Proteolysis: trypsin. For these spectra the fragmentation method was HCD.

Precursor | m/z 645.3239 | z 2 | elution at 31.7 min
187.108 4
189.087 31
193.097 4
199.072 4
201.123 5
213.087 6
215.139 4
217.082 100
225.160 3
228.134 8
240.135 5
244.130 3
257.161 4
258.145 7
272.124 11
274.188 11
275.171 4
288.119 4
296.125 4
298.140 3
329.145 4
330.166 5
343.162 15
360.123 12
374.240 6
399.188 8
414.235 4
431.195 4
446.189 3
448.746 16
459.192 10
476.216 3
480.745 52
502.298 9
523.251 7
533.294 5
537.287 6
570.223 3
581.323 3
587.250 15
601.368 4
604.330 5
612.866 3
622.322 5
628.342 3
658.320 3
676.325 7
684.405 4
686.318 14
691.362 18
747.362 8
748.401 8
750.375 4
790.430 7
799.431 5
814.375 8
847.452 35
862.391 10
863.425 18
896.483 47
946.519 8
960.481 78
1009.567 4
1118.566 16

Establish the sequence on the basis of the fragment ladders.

A precursor at m/z 645.3239 with charge 2+ means a neutral mass of 1288.633 Da.

y ladder (C-terminus first), start = water + proton (19.018):
y2 275.171: +256.153 = possibly K + Q
y3 374.240: +99.069 = V
y4 502.298: +128.058 = Q
y5 601.368: +99.070 = V
y6 748.401: +147.033 = M(+15.99)
y7 863.425: +115.024 = D
y8 960.481: +97.056 = P
The whole peptide (MH+) lies 329.16 above the last y ion, matching a gap (residues unknown)

b ladder, starting at 1.007 for a proton, read from the N-terminus:
b2 217.082: +216.075 = possibly C + L/I, or D + T, or E + S
b3 330.166: +113.084 = L/I

So far the sequence reads <216.075>LPDM(ox)VQV<256.153>, with masses in place of the unread parts. Each L may be isoleucine.

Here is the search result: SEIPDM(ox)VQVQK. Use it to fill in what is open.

Gap 216.075 -> SE (216.075)
Gap 256.153 -> QK (256.154)
Calculated mass 1288.633 Da; observed 1288.633 Da.

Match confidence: 99%
Peak assignments: 275.17 -> y(2) | 374.24 -> y(3) | 502.30 -> y(4) | 601.37 -> y(5) | 748.40 -> y(6) | 863.43 -> y(7) | 960.48 -> y(8) | 480.75 -> y(8)(2+) | 537.29 -> y(9)(2+) | 217.08 -> b(2) | 330.17 -> b(3) | 257.16 -> y(2)-H2O | 258.15 -> y(2)-NH3 | 684.41 -> y(6)-CH4SO | 799.43 -> y(7)-CH4SO | 896.48 -> y(8)-CH4SO | 448.75 -> y(8)-CH4SO(2+) | 1009.57 -> y(9)-CH4SO | 199.07 -> b(2)-H2O | 189.09 -> a(2) | 213.09 -> internal-PD | 360.12 -> internal-PDM(ox) | 459.19 -> internal-PDM(ox)V | 587.25 -> internal-PDM(ox)VQ | 686.32 -> internal-PDM(ox)VQV
Another precursor seems to contribute: AVGDVGVSASEAVK (2+, m/z 644.84): 228.13 -> b(3) | 343.16 -> b(4) | 533.29 -> y(5) | 604.33 -> y(6) | 691.36 -> y(7) | 790.43 -> y(8) | 847.45 -> y(9) | 946.52 -> y(10) | 1118.57 -> y(12)